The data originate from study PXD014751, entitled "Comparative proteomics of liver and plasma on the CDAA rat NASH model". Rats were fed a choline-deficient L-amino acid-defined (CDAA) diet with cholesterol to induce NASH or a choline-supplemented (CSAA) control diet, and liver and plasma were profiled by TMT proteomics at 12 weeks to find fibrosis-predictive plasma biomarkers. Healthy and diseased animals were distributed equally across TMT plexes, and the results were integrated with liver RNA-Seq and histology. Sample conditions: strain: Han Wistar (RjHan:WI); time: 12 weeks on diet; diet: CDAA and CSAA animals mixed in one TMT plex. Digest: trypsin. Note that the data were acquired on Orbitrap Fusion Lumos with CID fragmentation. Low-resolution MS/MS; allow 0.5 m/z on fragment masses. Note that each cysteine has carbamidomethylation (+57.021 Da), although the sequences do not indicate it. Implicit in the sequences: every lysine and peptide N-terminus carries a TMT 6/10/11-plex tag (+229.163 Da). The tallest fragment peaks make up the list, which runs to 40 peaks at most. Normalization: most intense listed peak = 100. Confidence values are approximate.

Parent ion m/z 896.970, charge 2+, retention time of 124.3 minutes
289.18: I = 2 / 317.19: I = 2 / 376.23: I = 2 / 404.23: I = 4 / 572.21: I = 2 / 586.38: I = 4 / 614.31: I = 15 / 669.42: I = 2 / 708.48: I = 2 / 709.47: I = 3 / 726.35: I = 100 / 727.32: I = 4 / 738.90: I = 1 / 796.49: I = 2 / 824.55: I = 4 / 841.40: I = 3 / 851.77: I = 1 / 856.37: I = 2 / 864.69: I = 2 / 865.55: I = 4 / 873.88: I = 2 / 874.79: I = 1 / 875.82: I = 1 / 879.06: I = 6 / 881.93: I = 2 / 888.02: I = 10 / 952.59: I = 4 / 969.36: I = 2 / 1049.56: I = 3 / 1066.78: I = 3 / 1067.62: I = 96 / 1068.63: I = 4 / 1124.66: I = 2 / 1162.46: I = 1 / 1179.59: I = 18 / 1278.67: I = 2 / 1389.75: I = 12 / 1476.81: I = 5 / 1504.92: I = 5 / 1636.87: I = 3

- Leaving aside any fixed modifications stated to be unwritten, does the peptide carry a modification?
  No, none.

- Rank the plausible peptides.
  SSPLPLQDGPGPEGGR
Conf.: 99%

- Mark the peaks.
  572.21 y6+; 669.42 y7+; 726.35 y8+; 841.40 y9+; 1179.59 y12+; 1389.75 y14+; 317.19 b1+; 404.23 b2+; 614.31 b4+; 824.55 b6+; 952.59 b7+; 1067.62 b8+; 1124.66 b9+; 1278.67 b11+; 1504.92 b13+; 709.47 y8-NH3+; 1049.56 b8-H2O+; 376.23 a2+; 586.38 a4+; 888.02 p-H2O++; 727.32 y8+ isotope; 1068.63 b8+ isotope

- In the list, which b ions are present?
  b1, b2, b4, b6, b7, b8, b9, b11 and b13.

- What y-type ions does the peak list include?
  y6, y7, y8, y9, y12 and y14.